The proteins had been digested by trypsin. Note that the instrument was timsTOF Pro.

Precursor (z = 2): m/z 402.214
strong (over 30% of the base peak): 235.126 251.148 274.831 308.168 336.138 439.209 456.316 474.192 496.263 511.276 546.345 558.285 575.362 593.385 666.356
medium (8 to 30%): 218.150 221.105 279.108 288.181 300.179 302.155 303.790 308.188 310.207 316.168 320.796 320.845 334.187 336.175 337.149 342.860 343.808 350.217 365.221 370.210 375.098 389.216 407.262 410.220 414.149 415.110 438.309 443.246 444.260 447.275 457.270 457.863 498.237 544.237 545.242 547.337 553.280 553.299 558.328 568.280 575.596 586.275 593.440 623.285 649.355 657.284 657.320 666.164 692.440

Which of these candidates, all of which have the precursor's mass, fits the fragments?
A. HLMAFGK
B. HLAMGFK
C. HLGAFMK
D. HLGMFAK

Option D.

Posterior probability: 95%
Fragment matches:
mz,ion
218.150,y2
251.148,b2
308.168,b3
336.138,GMF internal
365.221,y3
439.209,b4
496.263,y4
553.280,y5
558.285,a5
568.280,b5-18
586.275,b5
657.320,b6
666.356,y6